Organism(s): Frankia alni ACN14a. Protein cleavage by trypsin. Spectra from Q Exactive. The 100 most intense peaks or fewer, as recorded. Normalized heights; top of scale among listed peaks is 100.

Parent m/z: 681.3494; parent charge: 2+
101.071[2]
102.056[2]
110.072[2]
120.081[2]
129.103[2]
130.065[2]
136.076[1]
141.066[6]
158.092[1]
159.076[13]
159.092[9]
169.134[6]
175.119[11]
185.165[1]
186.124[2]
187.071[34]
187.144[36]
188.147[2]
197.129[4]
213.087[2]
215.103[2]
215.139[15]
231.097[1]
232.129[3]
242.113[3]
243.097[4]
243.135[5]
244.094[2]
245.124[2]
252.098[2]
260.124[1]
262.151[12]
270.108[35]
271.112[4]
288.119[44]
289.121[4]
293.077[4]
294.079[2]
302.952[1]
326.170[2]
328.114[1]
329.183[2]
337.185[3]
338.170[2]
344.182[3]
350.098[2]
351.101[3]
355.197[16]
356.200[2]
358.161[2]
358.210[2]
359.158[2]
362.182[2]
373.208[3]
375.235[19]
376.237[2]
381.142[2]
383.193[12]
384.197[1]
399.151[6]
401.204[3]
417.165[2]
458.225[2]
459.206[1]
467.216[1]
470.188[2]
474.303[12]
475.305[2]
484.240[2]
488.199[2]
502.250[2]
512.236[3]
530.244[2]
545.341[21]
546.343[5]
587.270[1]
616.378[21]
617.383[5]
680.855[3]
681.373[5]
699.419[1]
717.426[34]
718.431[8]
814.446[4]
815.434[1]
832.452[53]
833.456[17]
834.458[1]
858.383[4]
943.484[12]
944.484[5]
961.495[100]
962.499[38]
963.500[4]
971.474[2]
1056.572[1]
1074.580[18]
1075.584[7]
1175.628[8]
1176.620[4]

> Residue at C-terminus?
R, arginine.

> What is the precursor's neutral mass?
Applying (m/z − 1.00728) × 2 yields 1360.684 Da.

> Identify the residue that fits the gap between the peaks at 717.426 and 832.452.
Observed 115.026, residue mass 115.027, matched to aspartate (D).

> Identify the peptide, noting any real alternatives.
GETIEDTAAVLSR [near certain]

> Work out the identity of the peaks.
y_1+ 175.119 | y_2+ 262.151 | y_3+ 375.235 | y_4+ 474.303 | y_5+ 545.341 | y_6+ 616.378 | y_7+ 717.426 | y_8+ 832.452 | y_9+ 961.495 | y_10+ 1074.580 | y_11+ 1175.628 | b_2+ 187.071 | b_3+ 288.119 | b_4+ 401.204 | b_5+ 530.244 | y_1-NH3+ 158.092 | y_2-NH3+ 245.124 | y_3-NH3+ 358.210 | y_7-H2O+ 699.419 | y_8-H2O+ 814.446 | y_8-NH3+ 815.434 | y_9-H2O+ 943.484 | y_10-H2O+ 1056.572 | b_3-H2O+ 270.108 | b_4-H2O+ 383.193 | b_5-H2O+ 512.236 | a_2+ 159.076 | a_3+ 260.124 | a_4+ 373.208 | a_5+ 502.250 | internal TI-CO 187.144 | internal TI-H2O 197.129 | internal ET-H2O 213.087 | internal TI 215.139 | internal ET 231.097 | internal IE 243.135 | internal ETI-H2O 326.170 | internal ETI 344.182 | internal IED 358.161 | internal DTAA 359.158 | internal EDTA 417.165 | internal TIED 459.206 | E immonium 102.056 | internal TI-CO 13C 188.147 | b_3-H2O+ 13C 271.112 | b_3+ 13C 289.121 | y_3+ 13C 376.237 | b_4-H2O+ 13C 384.197 | y_4+ 13C 475.305 | y_5+ 13C 546.343 | y_6+ 13C 617.383 | y_7+ 13C 718.431 | y_8+ 13C 833.456 | y_8+ 13C2 834.458 | y_9-H2O+ 13C 944.484 | y_9+ 13C 962.499 | y_9+ 13C2 963.500 | y_10+ 13C 1075.584

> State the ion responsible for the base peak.
m/z 961.495 is identified as y_9+, representing the last 9 residues (EDTAAVLSR), charge 1+.